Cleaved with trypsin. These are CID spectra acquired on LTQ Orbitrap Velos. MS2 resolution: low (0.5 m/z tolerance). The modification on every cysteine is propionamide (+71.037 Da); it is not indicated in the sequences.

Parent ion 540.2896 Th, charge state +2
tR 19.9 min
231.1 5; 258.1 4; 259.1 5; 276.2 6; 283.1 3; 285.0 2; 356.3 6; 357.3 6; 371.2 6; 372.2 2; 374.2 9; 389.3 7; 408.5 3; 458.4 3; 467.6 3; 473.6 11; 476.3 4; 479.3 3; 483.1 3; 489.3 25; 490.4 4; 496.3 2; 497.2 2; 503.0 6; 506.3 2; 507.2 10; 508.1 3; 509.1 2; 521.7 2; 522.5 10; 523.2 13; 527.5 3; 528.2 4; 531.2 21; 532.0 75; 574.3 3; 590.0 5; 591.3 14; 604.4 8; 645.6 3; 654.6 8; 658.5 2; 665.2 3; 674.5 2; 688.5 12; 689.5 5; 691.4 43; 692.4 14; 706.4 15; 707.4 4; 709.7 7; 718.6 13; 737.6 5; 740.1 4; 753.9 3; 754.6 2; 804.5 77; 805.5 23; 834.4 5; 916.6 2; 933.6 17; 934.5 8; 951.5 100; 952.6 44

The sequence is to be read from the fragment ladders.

Precursor record: m/z 540.2896 | charge 2+ | neutral mass 1078.565 Da.

y ladder, read from the C-terminal end, beginning with water plus a proton (19.018):
y 374.2: +355.2 = a gap (residues unknown)
y 489.3: +115.1 = D
y 604.4: +115.1 = D
y 691.4: +87.0 = S
y 804.5: +113.1 = L/I
y 951.5: +147.0 = F
Subtract the last y ion from the whole peptide (MH+): 128.1 = K/Q

With a proton (1.007) as the starting point, the b ladder from the N-terminus reads:
b2 276.2: +275.2 = a gap consistent with C(+71.04) + T, or F + K/Q, or K/Q + M(+15.99)
b3 389.3: +113.1 = L/I
b4 476.3: +87.0 = S
b5 591.3: +115.0 = D
b6 706.4: +115.1 = D
b7 834.4: +128.0 = K/Q
b8 933.6: +99.2 = V
The last b ion falls 128.0 short of MH+ minus water, which corresponds to K/Q

For the matched peptide, KFISDDQVK, the calculated mass is 1078.566 Da. Caveat: nothing in these steps tells L from I or K from Q.

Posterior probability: 0.99
Peak labels: 258.1 = b2-H2O, 276.2 = b2, 356.3 = y3-H2O, 371.2 = b3-H2O, 374.2 = y3, 389.3 = b3, 458.4 = b4-H2O, 476.3 = b4, 489.3 = y4, 490.4 = y4 M+1, 531.2 = parent-H2O^2+, 574.3 = b5-NH3, 591.3 = b5, 604.4 = y5, 688.5 = b6-H2O, 691.4 = y6, 692.4 = y6 M+1, 706.4 = b6, 707.4 = b6 M+1, 804.5 = y7, 805.5 = y7 M+1, 834.4 = b7, 916.6 = b8-NH3, 933.6 = b8, 951.5 = y8, 952.6 = y8 M+1